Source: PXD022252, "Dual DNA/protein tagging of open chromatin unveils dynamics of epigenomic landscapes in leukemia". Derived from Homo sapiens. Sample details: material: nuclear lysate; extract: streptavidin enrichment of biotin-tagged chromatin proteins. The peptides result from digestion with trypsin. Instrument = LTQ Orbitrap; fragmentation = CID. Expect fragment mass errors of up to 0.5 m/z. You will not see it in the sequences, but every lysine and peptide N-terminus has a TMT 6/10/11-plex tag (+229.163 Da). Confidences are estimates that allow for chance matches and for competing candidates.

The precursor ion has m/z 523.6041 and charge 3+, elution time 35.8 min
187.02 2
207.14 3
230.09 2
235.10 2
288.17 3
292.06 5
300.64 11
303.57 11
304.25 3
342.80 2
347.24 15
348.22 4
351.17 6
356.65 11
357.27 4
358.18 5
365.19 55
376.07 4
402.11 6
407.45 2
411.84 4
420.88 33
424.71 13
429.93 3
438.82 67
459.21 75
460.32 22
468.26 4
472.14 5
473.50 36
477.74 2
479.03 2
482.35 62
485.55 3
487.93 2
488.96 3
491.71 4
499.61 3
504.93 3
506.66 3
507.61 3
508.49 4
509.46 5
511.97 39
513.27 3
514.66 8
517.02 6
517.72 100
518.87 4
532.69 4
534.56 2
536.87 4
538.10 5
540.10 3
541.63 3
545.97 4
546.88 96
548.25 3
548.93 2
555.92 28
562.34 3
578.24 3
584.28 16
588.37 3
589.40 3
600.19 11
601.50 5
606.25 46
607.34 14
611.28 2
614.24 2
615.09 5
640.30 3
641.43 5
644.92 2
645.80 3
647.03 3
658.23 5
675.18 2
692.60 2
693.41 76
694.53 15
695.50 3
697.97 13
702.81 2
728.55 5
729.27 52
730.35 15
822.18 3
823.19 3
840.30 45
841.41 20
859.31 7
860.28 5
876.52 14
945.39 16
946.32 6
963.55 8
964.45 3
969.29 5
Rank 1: QNQEFSFGNLR (very high, 99%)
Modified residues: only the fixed ones
Molecular formula: C66[13C]4H106N19[15N]O21
Matched intensity: 72%
Cleavages seen: 10 of 10
Matched peaks: 288.17 y2; 300.64 b3²⁺; 303.57 y5²⁺; 347.24 y6²⁺; 358.18 b1; 402.11 y3; 420.88 y7²⁺; 438.82 b5²⁺; 459.21 y4; 460.32 y4 isotope; 472.14 b2; 473.50 b6-H2O²⁺; 482.35 b6²⁺; 517.72 prec-H2O³⁺; 546.88 b7-H2O²⁺; 555.92 b7²⁺; 584.28 b8²⁺; 600.19 b3; 606.25 y5 or y10²⁺; 693.41 y6; 694.53 y6 isotope; 697.97 b10²⁺; 729.27 b4; 730.35 b4 isotope; 840.30 y7; 841.41 y7 isotope; 876.52 b5; 945.39 b6-H2O; 946.32 b6-H2O isotope; 963.55 b6; 964.45 b6 isotope